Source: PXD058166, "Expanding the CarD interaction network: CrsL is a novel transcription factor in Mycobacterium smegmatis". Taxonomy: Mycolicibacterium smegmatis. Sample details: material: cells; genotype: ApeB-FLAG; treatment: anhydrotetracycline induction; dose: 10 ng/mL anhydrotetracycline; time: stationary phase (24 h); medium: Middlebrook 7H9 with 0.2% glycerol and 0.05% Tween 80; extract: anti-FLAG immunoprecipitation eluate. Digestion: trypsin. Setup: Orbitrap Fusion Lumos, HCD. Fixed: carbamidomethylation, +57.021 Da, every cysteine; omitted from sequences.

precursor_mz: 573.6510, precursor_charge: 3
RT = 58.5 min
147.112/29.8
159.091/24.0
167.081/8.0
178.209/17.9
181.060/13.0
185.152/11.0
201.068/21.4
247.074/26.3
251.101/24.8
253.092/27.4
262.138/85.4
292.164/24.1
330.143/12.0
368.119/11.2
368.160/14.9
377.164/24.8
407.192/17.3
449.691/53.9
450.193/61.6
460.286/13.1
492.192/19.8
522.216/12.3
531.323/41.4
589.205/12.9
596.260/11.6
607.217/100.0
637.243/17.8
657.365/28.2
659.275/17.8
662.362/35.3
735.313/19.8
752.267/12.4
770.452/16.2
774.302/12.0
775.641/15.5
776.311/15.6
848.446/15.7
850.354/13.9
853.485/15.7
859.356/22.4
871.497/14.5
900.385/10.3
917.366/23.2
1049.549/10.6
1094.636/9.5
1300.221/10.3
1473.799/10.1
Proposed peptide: NRVSTVITWMATIAR
Reliability: 99%
Calculated mass: 1717.9298 Da | Cleavages seen: 6 of 14 | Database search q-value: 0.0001 | Precursor neutral mass: 1717.931 Da | Stretches of unproven order: N1-V6, T12-R15
Ions assigned: immonium W 159.09, y4 460.29, y5 531.32, b6 657.37, y6 662.36, b7 770.45, y7 848.45, b8-H2O 853.49, b8 871.50